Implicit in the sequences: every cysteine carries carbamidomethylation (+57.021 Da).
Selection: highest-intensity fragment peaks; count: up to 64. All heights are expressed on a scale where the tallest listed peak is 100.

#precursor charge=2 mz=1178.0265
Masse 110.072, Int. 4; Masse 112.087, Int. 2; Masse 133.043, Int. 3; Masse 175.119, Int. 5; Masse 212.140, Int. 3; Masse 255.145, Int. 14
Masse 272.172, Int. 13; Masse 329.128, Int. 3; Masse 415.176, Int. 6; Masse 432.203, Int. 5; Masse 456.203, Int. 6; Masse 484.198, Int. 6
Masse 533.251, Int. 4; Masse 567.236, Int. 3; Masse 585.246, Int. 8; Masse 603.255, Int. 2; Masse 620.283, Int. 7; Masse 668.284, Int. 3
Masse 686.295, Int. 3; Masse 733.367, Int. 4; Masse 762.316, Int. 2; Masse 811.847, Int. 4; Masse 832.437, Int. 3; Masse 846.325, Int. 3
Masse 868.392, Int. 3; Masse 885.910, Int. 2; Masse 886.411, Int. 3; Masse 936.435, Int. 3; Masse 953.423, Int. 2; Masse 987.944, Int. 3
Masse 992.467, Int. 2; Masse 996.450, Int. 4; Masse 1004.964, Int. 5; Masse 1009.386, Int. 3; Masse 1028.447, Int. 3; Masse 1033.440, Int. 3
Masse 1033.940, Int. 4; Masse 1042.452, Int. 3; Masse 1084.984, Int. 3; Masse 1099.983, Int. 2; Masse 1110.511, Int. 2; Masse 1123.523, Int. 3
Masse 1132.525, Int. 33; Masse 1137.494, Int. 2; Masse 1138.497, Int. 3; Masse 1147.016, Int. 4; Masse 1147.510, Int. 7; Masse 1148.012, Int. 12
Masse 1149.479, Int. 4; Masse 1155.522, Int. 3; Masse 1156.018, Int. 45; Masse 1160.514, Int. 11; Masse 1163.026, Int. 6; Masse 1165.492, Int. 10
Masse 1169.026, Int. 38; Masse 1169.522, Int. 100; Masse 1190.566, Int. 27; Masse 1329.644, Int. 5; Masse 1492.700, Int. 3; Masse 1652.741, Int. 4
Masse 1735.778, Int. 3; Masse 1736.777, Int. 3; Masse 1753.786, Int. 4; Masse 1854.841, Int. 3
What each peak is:
175.119 y1 +R
272.172 y2 +P
432.203 y3 +C
533.251 y4 +T
620.283 y5 +S
733.367 y6 +I
832.437 y7 +V
992.467 y8 +C
1190.566 y10 +PT
885.910 y14²⁺
936.435 y15²⁺ +T
1004.964 y16²⁺ +H
1084.984 y17²⁺ +C
484.198 b4
585.246 b5 +T
686.295 b6 +T
846.325 b7 +C
1009.386 b8 +Y
1165.492 b9 +R
762.316 b12²⁺ +PTC
811.847 b13²⁺ +V
1735.778 b14 +I
868.392 b14²⁺
1042.452 b17²⁺ +STC
255.145 y2-NH3
415.176 y3-NH3
603.255 y5-NH3
1329.644 y11-NH3
1492.700 y12-NH3
1652.741 y13-NH3
1753.786 y14-NH3
1854.841 y15-NH3
996.450 y16-NH3²⁺
329.128 b3-H2O
567.236 b5-H2O
668.284 b6-H2O
953.423 b16-H2O²⁺
1033.440 b17-H2O²⁺
1033.940 b17-NH3²⁺
456.203 a4
1137.494 a9
1169.026 p-H2O²⁺
1169.522 p-NH3²⁺
110.072 H immonium
112.087 R-NH3 immonium
133.043 C(cam) immonium
886.411 y14²⁺ M+1
1138.497 a9 M+1
1736.777 b14 M+1
Proposed peptide: VSCHTTCYRPTCVISTCPR (0.99)
Modifications: only the fixed ones | Elemental formula: C95H155N31O31S4 | Error: -0.2 ppm | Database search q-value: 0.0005 | Neutral mass: 2354.038 Da

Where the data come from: Species of origin: Homo sapiens. Proteins were digested with trypsin. Instrument = Orbitrap Fusion Lumos.